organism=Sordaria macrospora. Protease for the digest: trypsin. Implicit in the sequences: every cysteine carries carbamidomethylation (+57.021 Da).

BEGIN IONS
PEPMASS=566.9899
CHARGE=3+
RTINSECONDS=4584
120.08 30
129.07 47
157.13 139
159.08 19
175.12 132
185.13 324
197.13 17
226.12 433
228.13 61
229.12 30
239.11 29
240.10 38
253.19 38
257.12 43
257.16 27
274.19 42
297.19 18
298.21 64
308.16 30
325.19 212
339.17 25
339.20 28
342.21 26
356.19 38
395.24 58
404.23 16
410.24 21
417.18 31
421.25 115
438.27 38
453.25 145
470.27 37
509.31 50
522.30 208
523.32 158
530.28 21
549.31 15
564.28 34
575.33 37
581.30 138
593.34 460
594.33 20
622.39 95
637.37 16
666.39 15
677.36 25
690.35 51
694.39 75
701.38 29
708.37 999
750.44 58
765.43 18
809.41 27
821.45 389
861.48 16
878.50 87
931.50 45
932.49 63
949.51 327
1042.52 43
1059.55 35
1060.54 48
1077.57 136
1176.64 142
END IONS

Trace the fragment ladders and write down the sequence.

Precursor m/z 566.9899 at 3+ works out to 1697.948 Da neutral mass.

Take water plus a proton (19.018) as the start and read the y series from the C-terminus:
y1 175.12: +156.10 = R
y2 274.19: +99.07 = V
y3 421.25: +147.06 = F
y4 522.30: +101.05 = T
y5 593.34: +71.04 = A
y6 708.37: +115.03 = D
y7 821.45: +113.08 = L/I
y8 949.51: +128.06 = Q
y9 1077.57: +128.06 = Q
y10 1176.64: +99.07 = V
Beyond the last y ion, up to the whole peptide (MH+): 522.32 = a stretch that the mass alone does not identify

b series, reading in from the N-terminus, initial value a proton (1.007):
b2 185.13: +184.12 = a gap that fits A + L/I (order open)
b3 298.21: +113.08 = L/I
b5 523.32: +225.11 = a gap that fits P + Q (order open)
b6 622.39: +99.07 = V
b8 878.50: +256.11 = maybe Q + Q

Sequence with mass gaps: <184.12>L<225.11>VQQLDATFVR. L is written for L/I.

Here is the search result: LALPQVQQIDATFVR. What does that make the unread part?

184.12 Da is LA, whose residues add up to 184.121.
225.11 Da is PQ, whose residues add up to 225.111.
The peptide's calculated mass is 1697.946 Da.

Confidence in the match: 99%
Fragment ions:
175.12: y1
274.19: y2
421.25: y3
522.30: y4
593.34: y5
708.37: y6
821.45: y7
949.51: y8
1077.57: y9
1176.64: y10
701.38: y12 2+
185.13: b2
298.21: b3
523.32: b5
622.39: b6
878.50: b8
257.16: y2-NH3
404.23: y3-NH3
575.33: y5-H2O
931.50: y8-H2O
932.49: y8-NH3
1059.55: y9-H2O
1060.54: y9-NH3
530.28: y9-H2O 2+
861.48: b8-NH3
157.13: a2
226.12: internal PQ
228.13: internal QV
229.12: internal ID
257.12: internal QQ
325.19: internal PQV
339.20: internal LPQ
356.19: internal QVQ
410.24: internal ALPQ
438.27: internal LPQV
453.25: internal PQVQ
581.30: internal PQVQQ
694.39: internal PQVQQI
120.08: immonium F